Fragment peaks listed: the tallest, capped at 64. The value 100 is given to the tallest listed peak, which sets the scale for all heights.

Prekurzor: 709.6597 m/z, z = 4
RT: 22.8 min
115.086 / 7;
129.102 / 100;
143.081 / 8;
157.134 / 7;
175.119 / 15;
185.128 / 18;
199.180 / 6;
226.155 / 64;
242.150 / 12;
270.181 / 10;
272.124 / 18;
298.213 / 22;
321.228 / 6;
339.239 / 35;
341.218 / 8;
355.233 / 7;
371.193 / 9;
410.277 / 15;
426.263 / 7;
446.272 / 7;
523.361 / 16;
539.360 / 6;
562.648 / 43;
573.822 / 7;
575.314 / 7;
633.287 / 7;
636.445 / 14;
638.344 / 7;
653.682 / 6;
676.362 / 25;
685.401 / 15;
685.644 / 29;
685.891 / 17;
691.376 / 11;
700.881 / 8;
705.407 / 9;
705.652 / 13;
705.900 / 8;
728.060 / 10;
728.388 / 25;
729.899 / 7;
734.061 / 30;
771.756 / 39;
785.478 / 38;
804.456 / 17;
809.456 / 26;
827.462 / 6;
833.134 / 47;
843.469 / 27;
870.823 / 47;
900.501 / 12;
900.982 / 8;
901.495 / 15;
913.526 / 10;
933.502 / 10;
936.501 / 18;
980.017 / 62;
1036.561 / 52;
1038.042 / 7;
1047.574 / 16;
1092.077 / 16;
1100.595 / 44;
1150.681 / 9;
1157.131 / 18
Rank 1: PKIALIQLSADARPSVNKEKTESAIR
Chance of being right: 0.99
Modified residues: none
Chemical formula: C123H215N37O39
Calculated mass: 2834.5978 Da
Mass error: +4.2 ppm
Matched intensity: 68%
Backbone bonds with an ion: 18 of 25
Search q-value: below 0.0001
Protein match: Nitrilase/cyanide hydratase and apolipoprotein N-acyltransferase (Amuc_2118, B2UPP9)
Location: 2-27
Taxon: Akkermansia muciniphila
Measured neutral mass: 2834.610 Da
Order not fixed by the main ion series: A12-R13, P14-K18, S23-I25
What each peak is: {"y1": 175.119, "y4": 446.272, "y5": 575.314, "y6": 676.362, "y7": 804.456, "y8": 933.502, "y13++": 729.899, "y15++": 843.469, "y15+++": 562.648, "y16++": 900.982, "y17++": 936.501, "y18++": 980.017, "y18+++": 653.682, "y19++": 1036.561, "y19+++": 691.376, "y20++": 1100.595, "y20+++": 734.061, "y21++": 1157.131, "y21+++": 771.756, "y22+++": 809.456, "y23+++": 833.134, "y24+++": 870.823, "y25+++": 913.526, "b2": 226.155, "b3": 339.239, "b4": 410.277, "b5": 523.361, "b6": 636.445, "b11": 1150.681, "y20-NH3++": 1092.077, "b3-H2O": 321.228, "precursor-NH3++++": 705.407, "IA-CO internal": 157.134, "IA internal": 185.128, "IQ internal": 242.150, "IAL internal": 298.213, "LIQ internal": 355.233, "precursor-NH3++++ isotope": 705.652, "precursor-NH3++++ 2nd isotope": 705.900}
Probably co-isolated: AAEVFDPKAWKR (2+), giving b2 143.081, b3 272.124, b4 371.193, b6 633.287, y6 785.478, y7 900.501, y8 1047.574

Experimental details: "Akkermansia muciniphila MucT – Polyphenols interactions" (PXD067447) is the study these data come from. Sample origin: Akkermansia muciniphila ATCC BAA-835. The sample: strain: MucT (ATCC BAA-835); material: cells; medium: basal medium; treatment: vehicle control; time: 21 h. Protease: trypsin. Instrument: Orbitrap Exploris 480 (fragmentation by HCD).